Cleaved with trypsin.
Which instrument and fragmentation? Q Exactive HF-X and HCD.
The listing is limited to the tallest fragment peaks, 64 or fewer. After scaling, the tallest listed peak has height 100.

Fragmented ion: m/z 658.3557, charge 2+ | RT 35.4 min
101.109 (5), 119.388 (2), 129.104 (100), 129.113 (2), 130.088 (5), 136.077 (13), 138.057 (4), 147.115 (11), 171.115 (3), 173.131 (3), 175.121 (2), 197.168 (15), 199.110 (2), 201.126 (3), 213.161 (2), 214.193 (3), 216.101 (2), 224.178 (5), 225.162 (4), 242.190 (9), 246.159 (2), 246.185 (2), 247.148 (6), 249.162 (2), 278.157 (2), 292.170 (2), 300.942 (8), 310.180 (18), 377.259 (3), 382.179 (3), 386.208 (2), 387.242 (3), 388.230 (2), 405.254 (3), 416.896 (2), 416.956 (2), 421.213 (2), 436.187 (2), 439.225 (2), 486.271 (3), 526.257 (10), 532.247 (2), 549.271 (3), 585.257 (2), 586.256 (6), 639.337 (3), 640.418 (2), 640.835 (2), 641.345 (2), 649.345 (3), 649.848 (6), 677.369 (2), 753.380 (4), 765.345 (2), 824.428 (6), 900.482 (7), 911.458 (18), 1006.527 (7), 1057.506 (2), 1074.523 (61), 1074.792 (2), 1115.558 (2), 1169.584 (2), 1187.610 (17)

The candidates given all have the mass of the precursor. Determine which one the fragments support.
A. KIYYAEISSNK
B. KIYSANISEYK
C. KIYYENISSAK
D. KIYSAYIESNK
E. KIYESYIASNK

Best fit: B

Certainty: 99%
Labelled peaks:
101.109,a1+
129.104,y1-H2O+
130.088,y1-NH3+
136.077,Y immonium
147.115,y1+
173.131,int. IS-CO
201.126,int. IS
214.193,a2+
224.178,b2-H2O+
225.162,b2-NH3+
242.190,b2+
292.170,y2-H2O+
310.180,y2+
377.259,a3+
386.208,int. SANI
387.242,b3-H2O+
388.230,b3-NH3+
405.254,b3+
421.213,y3-H2O+
436.187,int. YSAN
439.225,y3+
526.257,y4+
639.337,y5+
649.345,p-H2O++
649.848,p-NH3++
677.369,b6+
753.380,y6+
824.428,y7+
911.458,y8+
1006.527,b9+
1057.506,y9-NH3+
1074.523,y9+
1169.584,b10+
1187.610,y10+